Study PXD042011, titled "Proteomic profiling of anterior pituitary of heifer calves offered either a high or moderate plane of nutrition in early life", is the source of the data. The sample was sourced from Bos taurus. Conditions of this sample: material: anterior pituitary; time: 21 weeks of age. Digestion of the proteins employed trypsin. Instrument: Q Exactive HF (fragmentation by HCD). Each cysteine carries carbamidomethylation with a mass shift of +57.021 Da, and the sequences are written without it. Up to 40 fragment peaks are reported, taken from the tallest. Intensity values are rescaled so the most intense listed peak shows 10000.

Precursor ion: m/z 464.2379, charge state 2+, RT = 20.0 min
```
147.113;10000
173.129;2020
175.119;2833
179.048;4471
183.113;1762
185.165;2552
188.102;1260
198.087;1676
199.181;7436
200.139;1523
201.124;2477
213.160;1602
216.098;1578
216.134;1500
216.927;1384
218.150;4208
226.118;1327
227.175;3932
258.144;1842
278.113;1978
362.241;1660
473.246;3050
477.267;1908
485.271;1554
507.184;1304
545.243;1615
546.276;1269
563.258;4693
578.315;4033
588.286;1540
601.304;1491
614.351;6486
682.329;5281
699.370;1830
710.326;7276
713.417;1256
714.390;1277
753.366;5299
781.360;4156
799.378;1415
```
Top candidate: RDFGSFAK
Posterior probability: 0.90
Monoisotopic mass: 926.4610 Da
Cleavages seen: 3 of 7
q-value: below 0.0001
Species: Bos taurus
Observed mass: 926.461 Da
Order not fixed by the main ion series: R1-S5
Annotation: 147.113 y(1), 200.139 y(2)-H2O, 201.124 y(2)-NH3, 218.150 y(2), 545.243 b(5)-H2O, 563.258 b(5), 682.329 a(6), 710.326 b(6), 753.366 a(7), 781.360 b(7)
Likely interfering peptide: NKLEVDITDSKK (3+), giving 362.241 y(3), 477.267 y(4), 485.271 b(4), 578.315 y(5), 699.370 b(6)